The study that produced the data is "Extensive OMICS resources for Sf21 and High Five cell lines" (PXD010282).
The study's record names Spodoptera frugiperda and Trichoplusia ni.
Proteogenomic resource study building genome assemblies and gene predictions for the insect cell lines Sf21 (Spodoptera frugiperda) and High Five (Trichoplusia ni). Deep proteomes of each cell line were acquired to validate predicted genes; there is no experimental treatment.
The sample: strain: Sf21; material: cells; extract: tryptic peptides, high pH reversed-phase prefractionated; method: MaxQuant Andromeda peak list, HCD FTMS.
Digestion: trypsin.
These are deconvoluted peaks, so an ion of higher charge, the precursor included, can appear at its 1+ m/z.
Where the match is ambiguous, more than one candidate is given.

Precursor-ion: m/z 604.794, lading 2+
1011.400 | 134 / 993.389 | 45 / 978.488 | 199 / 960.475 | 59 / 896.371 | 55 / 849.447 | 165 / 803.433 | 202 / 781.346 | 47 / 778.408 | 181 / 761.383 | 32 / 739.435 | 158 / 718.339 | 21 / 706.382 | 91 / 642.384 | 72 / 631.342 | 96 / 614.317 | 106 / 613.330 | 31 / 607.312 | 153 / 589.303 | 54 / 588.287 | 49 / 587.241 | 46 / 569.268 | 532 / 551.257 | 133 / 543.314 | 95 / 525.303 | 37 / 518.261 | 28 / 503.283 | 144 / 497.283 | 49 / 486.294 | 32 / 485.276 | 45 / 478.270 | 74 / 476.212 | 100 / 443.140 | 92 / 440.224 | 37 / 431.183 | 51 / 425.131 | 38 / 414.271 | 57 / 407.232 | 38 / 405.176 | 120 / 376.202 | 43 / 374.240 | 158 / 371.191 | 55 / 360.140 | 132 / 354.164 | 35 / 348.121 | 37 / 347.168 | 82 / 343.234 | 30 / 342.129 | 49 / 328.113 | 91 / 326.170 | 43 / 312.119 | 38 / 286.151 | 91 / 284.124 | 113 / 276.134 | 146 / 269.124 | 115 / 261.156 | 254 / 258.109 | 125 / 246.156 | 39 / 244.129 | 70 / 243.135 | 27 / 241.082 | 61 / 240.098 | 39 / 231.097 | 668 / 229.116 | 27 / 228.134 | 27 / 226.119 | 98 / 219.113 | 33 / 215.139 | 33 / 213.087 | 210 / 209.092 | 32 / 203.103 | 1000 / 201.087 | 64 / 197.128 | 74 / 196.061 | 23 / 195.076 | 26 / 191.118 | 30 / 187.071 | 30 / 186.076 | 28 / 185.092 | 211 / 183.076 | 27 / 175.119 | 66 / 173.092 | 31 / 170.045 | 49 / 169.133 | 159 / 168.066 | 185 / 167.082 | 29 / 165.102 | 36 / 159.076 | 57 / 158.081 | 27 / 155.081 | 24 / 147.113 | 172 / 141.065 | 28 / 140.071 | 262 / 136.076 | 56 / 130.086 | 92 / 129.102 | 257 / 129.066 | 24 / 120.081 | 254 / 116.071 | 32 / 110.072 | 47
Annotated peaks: [(147.113, "y1+"), (261.156, "y2+"), (374.240, "y3+"), (503.283, "y4+"), (631.342, "y5+"), (778.408, "y6+"), (849.447, "y7+"), (978.488, "y8+"), (231.097, "b2+"), (360.140, "b3+"), (129.102, "y1-H2O+"), (130.086, "y1-NH3+"), (244.129, "y2-NH3+"), (485.276, "y4-H2O+"), (613.330, "y5-H2O+"), (614.317, "y5-NH3+"), (761.383, "y6-NH3+"), (960.475, "y8-H2O+"), (213.087, "b2-H2O+"), (342.129, "b3-H2O+"), (203.103, "a2+"), (173.092, "internal EA-CO"), (183.076, "internal EA-H2O"), (191.118, "internal AF-CO"), (201.087, "internal EA"), (215.139, "internal EL-CO"), (219.113, "internal AF"), (228.134, "internal LN"), (240.098, "internal QE-H2O"), (243.135, "internal EL"), (258.109, "internal QE"), (276.134, "internal FQ"), (371.191, "internal QEL"), (405.176, "internal FQE"), (476.212, "internal EAFQ"), (518.261, "internal FQEL"), (120.081, "imm. F")]
Possible sequences:
1. TEEAFQELNK | 99%
Calculated monoisotopic mass: 1207.5721 Da
Cleavages seen: 8 of 9
Neutral mass: 1207.573 Da